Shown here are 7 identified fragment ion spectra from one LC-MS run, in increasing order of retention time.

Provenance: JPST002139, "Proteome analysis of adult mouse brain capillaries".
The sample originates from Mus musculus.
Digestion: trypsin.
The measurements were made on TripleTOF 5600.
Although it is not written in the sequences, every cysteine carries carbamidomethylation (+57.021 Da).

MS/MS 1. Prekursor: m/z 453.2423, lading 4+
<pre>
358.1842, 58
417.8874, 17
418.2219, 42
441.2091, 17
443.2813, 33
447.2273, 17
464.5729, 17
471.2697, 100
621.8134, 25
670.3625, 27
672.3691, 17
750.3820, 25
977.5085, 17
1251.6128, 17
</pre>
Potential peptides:
1. RGGSLPAGHQVHGHMLR 90%
Interpreted peaks: 750.3820 is y6, 977.5085 is y8, 621.8134 is y11++, 447.2273 is y12+++, 358.1842 is b4, 471.2697 is b5, 464.5729 is b14+++

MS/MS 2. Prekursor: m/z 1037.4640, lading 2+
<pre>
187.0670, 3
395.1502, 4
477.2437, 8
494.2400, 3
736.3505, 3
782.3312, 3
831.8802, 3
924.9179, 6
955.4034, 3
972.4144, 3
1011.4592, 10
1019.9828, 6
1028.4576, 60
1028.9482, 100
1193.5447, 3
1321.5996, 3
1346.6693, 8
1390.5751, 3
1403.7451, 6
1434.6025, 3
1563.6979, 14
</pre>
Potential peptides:
1. QPGEVCGPTHFQCVSTNR 90%
Interpreted peaks: 477.2437 is y4, 736.3505 is y6, 1011.4592 is y8, 1563.6979 is y13, 782.3312 is y13++, 831.8802 is y14++, 924.9179 is y16++, 395.1502 is b4-NH3, 1028.4576 is parent-H2O++, 1028.9482 is parent-NH3++

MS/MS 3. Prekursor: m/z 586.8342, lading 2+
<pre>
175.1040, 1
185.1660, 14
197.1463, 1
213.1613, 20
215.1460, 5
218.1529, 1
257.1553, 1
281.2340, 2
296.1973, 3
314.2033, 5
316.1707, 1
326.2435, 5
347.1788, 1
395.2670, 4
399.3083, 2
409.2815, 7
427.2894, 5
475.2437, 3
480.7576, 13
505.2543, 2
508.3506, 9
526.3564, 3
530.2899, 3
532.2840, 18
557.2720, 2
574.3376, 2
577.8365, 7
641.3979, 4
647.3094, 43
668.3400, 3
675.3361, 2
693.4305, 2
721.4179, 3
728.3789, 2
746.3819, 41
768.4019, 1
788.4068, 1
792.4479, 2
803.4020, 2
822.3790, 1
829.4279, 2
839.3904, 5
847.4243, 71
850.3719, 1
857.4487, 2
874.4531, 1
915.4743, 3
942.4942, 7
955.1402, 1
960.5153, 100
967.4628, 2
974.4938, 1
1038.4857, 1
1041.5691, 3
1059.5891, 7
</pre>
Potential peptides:
1. IVLTVDGNSVR 99%
Interpreted peaks: 532.2840 is y5, 647.3094 is y6, 746.3819 is y7, 847.4243 is y8, 960.5153 is y9, 480.7576 is y9++, 1059.5891 is y10, 530.2899 is y10++, 213.1613 is b2, 326.2435 is b3, 427.2894 is b4, 526.3564 is b5, 641.3979 is b6, 728.3789 is y7-H2O, 829.4279 is y8-H2O, 942.4942 is y9-H2O, 1041.5691 is y10-H2O, 409.2815 is b4-H2O, 508.3506 is b5-H2O, 185.1660 is a2, 577.8365 is parent-H2O++

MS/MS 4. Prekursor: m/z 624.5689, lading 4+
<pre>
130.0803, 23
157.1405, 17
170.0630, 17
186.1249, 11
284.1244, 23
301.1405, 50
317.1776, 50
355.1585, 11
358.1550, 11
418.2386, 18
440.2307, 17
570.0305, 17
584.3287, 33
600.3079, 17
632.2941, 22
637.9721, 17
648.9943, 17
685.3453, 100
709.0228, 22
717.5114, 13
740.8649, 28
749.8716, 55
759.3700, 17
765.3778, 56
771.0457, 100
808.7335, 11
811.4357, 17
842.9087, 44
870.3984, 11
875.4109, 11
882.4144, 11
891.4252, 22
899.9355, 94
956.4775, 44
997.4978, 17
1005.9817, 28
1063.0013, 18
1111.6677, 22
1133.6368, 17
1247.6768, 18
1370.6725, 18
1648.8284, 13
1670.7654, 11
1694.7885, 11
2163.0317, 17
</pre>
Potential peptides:
1. AIWNVINWENVTERYTACKK 90%
Interpreted peaks: 685.3453 is y11++, 749.8716 is y12++, 842.9087 is y13++, 899.9355 is y14++, 956.4775 is y15++, 637.9721 is y15+++, 709.0228 is y17+++, 771.0457 is y18+++, 808.7335 is y19+++, 584.3287 is b5, 811.4357 is b7, 740.8649 is y12-H2O++, 891.4252 is y14-NH3++, 997.4978 is y16-NH3++

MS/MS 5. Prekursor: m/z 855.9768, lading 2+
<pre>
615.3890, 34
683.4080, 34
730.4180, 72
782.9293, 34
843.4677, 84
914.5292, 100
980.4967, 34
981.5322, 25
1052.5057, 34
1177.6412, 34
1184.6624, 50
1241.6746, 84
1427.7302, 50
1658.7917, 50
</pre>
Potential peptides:
1. LGIWGGNVALDNLQIK 90%
Interpreted peaks: 615.3890 is y5, 730.4180 is y6, 914.5292 is y8, 1184.6624 is y11, 1241.6746 is y12, 981.5322 is b10

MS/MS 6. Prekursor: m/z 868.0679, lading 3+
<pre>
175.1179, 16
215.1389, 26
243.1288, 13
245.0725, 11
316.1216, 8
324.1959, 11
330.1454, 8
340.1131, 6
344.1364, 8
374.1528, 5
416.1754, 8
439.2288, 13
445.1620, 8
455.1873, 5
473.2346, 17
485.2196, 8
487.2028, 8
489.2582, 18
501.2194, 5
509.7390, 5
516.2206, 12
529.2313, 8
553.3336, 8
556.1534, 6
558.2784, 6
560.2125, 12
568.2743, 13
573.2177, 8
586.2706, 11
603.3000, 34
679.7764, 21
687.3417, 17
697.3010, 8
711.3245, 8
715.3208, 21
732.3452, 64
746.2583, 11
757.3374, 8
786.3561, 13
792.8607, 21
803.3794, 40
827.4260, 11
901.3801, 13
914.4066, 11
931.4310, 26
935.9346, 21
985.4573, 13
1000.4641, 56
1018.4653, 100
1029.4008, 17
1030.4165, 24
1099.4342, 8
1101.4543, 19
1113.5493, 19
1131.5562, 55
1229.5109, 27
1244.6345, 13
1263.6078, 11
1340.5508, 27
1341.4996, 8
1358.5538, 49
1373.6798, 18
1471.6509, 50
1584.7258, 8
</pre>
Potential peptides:
1. ELVDEEADEAQELLSQAENWQR 99%
Interpreted peaks: 175.1179 is y1, 489.2582 is y3, 603.3000 is y4, 732.3452 is y5, 803.3794 is y6, 931.4310 is y7, 1018.4653 is y8, 509.7390 is y8++, 1131.5562 is y9, 1244.6345 is y10, 1373.6798 is y11, 687.3417 is y11++, 586.2706 is b5, 715.3208 is b6, 786.3561 is b7, 901.3801 is b8, 1030.4165 is b9, 1101.4543 is b10, 1229.5109 is b11, 1358.5538 is b12, 1471.6509 is b13, 1584.7258 is b14, 914.4066 is y7-NH3, 1000.4641 is y8-H2O, 501.2194 is y8-NH3++, 1113.5493 is y9-H2O, 935.9346 is y16-NH3++, 324.1959 is b3-H2O, 697.3010 is b6-H2O, 1340.5508 is b12-H2O, 215.1389 is a2, 558.2784 is a5, 416.1754 is int. SQAE

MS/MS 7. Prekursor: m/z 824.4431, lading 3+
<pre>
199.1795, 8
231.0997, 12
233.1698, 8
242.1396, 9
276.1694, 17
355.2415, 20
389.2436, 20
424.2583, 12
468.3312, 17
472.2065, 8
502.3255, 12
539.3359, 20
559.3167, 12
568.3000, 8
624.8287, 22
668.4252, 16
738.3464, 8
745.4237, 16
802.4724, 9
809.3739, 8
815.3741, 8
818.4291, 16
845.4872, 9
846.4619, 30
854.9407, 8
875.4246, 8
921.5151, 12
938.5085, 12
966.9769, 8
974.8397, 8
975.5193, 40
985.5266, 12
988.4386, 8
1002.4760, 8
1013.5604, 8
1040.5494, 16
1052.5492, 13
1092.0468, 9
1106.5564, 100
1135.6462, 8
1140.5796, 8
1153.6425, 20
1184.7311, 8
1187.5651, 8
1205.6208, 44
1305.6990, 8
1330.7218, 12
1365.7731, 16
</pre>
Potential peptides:
1. LIQLAEGNVNTLVMETNELLTR 90%
Interpreted peaks: 276.1694 is y2, 389.2436 is y3, 502.3255 is y4, 745.4237 is y6, 846.4619 is y7, 975.5193 is y8, 1106.5564 is y9, 1205.6208 is y10, 966.9769 is y17++, 1153.6425 is b11, 1365.7731 is b13, 921.5151 is b9-NH3, 199.1795 is a2, 818.4291 is parent-H2O+++, 231.0997 is int. ET